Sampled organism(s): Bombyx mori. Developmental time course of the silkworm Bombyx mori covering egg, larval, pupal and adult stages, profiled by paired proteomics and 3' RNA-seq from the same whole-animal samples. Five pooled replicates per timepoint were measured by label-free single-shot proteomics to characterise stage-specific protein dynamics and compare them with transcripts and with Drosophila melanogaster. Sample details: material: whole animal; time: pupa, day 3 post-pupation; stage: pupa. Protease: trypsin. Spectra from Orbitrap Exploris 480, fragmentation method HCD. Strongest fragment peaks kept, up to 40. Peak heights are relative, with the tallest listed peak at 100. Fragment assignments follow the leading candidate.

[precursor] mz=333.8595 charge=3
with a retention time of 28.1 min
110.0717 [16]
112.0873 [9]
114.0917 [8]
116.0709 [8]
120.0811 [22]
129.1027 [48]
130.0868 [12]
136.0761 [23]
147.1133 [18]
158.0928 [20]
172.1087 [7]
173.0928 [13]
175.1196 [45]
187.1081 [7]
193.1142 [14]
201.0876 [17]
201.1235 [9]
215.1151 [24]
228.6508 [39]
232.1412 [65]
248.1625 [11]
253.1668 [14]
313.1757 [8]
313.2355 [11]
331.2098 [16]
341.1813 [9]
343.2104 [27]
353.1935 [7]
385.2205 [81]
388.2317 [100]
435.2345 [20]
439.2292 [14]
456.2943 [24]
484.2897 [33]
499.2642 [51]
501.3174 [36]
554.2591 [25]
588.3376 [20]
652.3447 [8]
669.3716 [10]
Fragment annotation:
ion	m/z
y1	175.1196
y2	232.1412
y3	331.2098
y4	388.2317
b3	385.2205
b3(2+)	193.1142
b4	484.2897
b6	669.3716
y1-NH3	158.0928
y2-NH3	215.1151
y5-NH3	499.2642
y8-NH3(2+)	435.2345
b2-NH3	253.1668
b6-NH3	652.3447
a4	456.2943
imm(R-NH3)	112.0873
Sequences that fit:
- IRDVQGVGR [90%]
Modified residues: none
Error: -5.4 ppm
Intensity explained: 56%
Protein's organism: Bombyx mori